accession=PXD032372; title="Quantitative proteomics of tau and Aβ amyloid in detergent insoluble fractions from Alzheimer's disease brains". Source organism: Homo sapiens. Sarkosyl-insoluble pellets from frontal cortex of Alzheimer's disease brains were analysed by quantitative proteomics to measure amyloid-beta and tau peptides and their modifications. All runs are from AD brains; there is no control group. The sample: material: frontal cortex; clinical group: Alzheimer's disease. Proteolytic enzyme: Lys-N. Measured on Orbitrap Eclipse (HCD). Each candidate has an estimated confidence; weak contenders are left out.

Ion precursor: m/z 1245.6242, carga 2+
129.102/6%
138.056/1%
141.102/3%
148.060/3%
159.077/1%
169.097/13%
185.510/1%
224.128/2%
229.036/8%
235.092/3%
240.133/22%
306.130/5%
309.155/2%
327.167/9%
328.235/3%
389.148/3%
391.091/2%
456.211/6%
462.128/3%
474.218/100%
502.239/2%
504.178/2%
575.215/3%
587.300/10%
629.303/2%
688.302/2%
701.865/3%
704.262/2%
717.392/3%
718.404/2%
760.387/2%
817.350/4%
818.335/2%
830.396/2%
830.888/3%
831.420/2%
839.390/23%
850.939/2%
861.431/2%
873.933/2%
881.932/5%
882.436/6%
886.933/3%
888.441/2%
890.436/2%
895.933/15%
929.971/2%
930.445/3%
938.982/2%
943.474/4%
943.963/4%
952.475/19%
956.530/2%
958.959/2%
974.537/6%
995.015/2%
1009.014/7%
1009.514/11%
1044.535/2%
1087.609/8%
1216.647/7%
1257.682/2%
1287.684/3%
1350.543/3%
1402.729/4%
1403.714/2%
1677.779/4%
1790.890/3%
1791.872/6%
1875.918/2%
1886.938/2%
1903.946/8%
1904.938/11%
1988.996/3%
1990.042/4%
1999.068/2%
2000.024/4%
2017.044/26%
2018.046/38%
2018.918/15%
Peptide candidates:
#1 KAKPYEGSILEADC[+57.0215]DILIPAASE - 99%
Formula: C109H176N26O38S
Calculated monoisotopic mass: 2489.2360 Da
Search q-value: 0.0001
Organism: Homo sapiens
Assigned peaks: 148.06 = y(1), 235.09 = y(2), 306.13 = y(3), 474.22 = y(5), 587.30 = y(6), 328.24 = b(3), 717.39 = b(6), 861.43 = b(8), 974.54 = b(9), 1087.61 = b(10), 1216.65 = b(11), 1287.68 = b(12), 1402.73 = b(13), 701.87 = b(13)^2, 1677.78 = b(15), 839.39 = b(15)^2, 895.93 = b(16)^2, 1903.95 = b(17), 952.48 = b(17)^2, 2017.04 = b(18), 1009.01 = b(18)^2, 456.21 = y(5)-H2O, 956.53 = b(9)-H2O, 830.40 = b(15)-H2O^2, 830.89 = b(15)-NH3^2, 886.93 = b(16)-H2O^2, 1886.94 = b(17)-NH3, 943.47 = b(17)-H2O^2, 943.96 = b(17)-NH3^2, 2000.02 = b(18)-NH3, 141.10 = internal-PA-CO, 159.08 = internal-AS, 169.10 = internal-PA, 240.13 = internal-PAA, 327.17 = internal-PAAS, 389.15 = internal-C[+57.0215]DI, 391.09 = internal-DC[+57.0215]D, 462.13 = internal-ADC[+57.0215]D, 504.18 = internal-DC[+57.0215]DI, 1009.51 = b(18)^2 13C, 1904.94 = b(17) 13C, 2018.05 = b(18) 13C